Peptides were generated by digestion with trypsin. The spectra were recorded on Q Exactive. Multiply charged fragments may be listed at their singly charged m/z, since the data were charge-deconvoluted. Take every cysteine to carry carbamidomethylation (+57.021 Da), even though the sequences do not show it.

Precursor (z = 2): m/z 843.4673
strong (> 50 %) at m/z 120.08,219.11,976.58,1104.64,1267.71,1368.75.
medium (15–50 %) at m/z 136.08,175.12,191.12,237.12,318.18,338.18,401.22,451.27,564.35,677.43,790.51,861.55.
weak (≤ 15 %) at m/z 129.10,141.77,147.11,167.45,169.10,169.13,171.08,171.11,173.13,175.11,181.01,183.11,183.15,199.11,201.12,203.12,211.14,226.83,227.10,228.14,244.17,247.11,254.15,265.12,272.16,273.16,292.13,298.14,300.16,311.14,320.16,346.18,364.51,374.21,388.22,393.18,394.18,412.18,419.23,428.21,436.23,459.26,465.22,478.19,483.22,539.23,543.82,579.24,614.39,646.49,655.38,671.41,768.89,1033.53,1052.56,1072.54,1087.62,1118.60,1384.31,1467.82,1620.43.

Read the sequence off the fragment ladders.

The precursor's neutral mass is 1684.920 Da, given m/z 843.4673 and charge 2+.

The y ladder begins at 19.018 (water plus a proton) and is read from the C-terminus:
y1 175.12: +156.10 = R
y2 338.18: +163.06 = Y
y3 451.27: +113.09 = L/I
y4 564.35: +113.08 = L/I
y5 677.43: +113.08 = L/I
y6 790.51: +113.08 = L/I
y7 861.55: +71.04 = A
y8 976.58: +115.03 = D
y9 1104.64: +128.06 = Q
y10 1267.71: +163.07 = Y
y11 1368.75: +101.04 = T
y12 1467.82: +99.07 = V
MH+ minus the last y ion: 218.11 = a gap that fits A + F (order open)

b series | from N-terminus | start H+ (1.007):
b2 219.11: +218.10 = a gap that fits A + F (order open)
b3 318.18: +99.07 = V
b4 419.23: +101.05 = T

Partial sequence: {218.10}VTYQDALLLLYR. L is written for L/I.

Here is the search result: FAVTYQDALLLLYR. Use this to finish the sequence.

- FA: calculated 218.106, observed 218.10
Its calculated mass is 1684.919 Da, and the precursor gives 1684.920.

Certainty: 99%
Ion assignments:
175.12,y1 +R
338.18,y2 +Y
451.27,y3 +L
564.35,y4 +L
677.43,y5 +L
790.51,y6 +L
861.55,y7 +A
976.58,y8 +D
1104.64,y9 +Q
1267.71,y10 +Y
1368.75,y11 +T
1467.82,y12 +V
219.11,b2 +FA
318.18,b3 +V
419.23,b4 +T
1087.62,y9-NH3
543.82,y9-H2O++
401.22,b4-H2O
191.12,a2
171.11,int AV
173.13,int VT-CO
183.11,int VT-H2O
201.12,int VT
237.12,int TY-CO
247.11,int TY-H2O
254.15,int AVT-H2O
265.12,int TY
272.16,int AVT
292.13,int YQ
300.16,int DAL
393.18,int TYQ
478.19,int YQDA
120.08,imm F
136.08,imm Y